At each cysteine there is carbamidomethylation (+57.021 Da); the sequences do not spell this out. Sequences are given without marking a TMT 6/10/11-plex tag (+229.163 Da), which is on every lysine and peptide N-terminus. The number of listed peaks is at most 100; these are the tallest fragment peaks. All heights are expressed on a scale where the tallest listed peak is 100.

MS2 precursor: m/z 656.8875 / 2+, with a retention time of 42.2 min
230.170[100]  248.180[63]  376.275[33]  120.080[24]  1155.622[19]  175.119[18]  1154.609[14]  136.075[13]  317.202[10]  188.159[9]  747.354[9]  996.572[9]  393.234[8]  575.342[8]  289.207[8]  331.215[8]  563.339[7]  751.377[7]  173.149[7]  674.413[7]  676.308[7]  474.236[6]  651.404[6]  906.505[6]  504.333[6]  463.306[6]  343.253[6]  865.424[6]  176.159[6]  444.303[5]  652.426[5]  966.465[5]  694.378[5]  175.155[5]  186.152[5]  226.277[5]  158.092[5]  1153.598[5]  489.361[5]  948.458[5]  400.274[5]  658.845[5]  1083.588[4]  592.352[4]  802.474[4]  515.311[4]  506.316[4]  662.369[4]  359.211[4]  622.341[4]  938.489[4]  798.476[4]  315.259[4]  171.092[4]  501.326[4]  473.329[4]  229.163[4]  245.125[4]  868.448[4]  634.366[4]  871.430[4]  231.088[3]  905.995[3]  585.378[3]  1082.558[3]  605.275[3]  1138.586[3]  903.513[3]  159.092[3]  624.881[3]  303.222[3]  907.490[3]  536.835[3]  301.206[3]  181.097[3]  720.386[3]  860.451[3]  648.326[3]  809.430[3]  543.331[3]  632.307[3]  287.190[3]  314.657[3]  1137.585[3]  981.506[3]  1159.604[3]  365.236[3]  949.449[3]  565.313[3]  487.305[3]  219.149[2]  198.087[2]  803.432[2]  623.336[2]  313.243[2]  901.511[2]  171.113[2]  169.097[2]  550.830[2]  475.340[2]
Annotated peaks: 120.080 (imm(F)), 230.170 (intact tag), 289.207 (a(1)), 317.202 (b(1)), 376.275 (y(1)), 487.305 (a(3)), 504.333 (y(2)), 651.404 (y(3)), 662.369 (b(4)), 798.476 (y(4)), 809.430 (b(5)), 996.572 (y(6))
Best candidate: SPTFFQK (confidence 98%)
Formula: C57[13C]8H99N11[15N]2O15; Monoisotopic mass: 1311.7593 Da; Explained intensity: 30%; Bonds covered: 5 of 6; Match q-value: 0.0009; Residues whose order the peaks leave open: P2-T3

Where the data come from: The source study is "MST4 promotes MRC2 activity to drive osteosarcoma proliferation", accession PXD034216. The sample was prepared from Homo sapiens. Proteins were cut into peptides with trypsin. The measurements used Orbitrap Fusion as the mass spectrometer and HCD for fragmentation.